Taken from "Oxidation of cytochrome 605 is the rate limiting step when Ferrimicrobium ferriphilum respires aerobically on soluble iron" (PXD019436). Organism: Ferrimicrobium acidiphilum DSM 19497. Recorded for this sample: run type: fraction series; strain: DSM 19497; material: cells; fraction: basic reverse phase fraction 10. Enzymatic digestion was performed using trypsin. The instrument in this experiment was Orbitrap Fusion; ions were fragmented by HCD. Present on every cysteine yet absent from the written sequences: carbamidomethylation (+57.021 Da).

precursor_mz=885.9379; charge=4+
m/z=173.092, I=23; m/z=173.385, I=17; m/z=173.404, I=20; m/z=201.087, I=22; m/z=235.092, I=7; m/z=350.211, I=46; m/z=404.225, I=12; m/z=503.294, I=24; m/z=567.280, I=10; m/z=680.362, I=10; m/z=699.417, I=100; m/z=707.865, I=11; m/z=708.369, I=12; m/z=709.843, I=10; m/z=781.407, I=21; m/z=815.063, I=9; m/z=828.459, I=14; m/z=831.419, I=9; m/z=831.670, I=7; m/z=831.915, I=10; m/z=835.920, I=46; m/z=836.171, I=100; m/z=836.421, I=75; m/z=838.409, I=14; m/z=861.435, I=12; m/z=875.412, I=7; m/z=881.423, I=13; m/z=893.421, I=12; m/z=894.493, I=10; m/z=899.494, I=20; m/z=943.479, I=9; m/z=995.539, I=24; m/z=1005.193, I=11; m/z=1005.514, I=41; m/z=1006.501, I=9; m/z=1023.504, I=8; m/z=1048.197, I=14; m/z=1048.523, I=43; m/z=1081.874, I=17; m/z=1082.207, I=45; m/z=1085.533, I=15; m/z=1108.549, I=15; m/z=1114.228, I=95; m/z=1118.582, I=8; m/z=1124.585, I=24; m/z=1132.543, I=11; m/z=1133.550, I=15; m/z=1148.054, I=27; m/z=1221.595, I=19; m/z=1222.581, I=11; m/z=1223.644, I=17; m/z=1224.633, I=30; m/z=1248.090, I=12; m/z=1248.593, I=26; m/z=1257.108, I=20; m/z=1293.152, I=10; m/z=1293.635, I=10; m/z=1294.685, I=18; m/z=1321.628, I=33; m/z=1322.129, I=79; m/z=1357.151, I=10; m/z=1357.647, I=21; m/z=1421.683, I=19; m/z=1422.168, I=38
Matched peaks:
| m/z | ion |
|---|---|
| 173.092 | a_2 |
| 201.087 | b_2 |
| 350.211 | y_7++ |
| 404.225 | y_4 |
| 503.294 | y_5 |
| 699.417 | y_7 |
| 828.459 | y_8 |
| 835.920 | y_29++++ |
| 836.171 | y_29++++ iso1 |
| 836.421 | y_29++++ iso2 |
| 881.423 | b_22+++ |
| 899.494 | y_9 |
| 995.539 | y_18-H2O++ |
| 1005.193 | y_26+++ |
| 1048.197 | y_27+++ |
| 1048.523 | y_27+++ iso1 |
| 1081.874 | y_28+++ |
| 1082.207 | y_28+++ iso1 |
| 1114.228 | y_29+++ |
| 1118.582 | y_20++ |
| 1224.633 | y_22++ |
| 1248.090 | b_21++ |
| 1248.593 | b_21++ iso1 |
| 1293.152 | y_23++ |
| 1321.628 | b_22++ |
| 1322.129 | b_22++ iso1 |
| 1357.151 | b_23++ |
| 1357.647 | b_23++ iso1 |
| 1421.683 | b_24++ |
Match: AEPTEWLEHPDEVVVDRLESYFAEPVVAASR
P(correct): 90%
Modifications: none
Calculated mass: 3539.7209 Da
Precursor mass error: +0.5 ppm
Share of listed intensity explained: 66%
Bond coverage: 13 of 30
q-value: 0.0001
Neutral mass: 3539.722 Da
Order not fixed by the main ion series: A1-E2, W6-E8, P10-D11, E12-Y21, P25-V26, A28-R31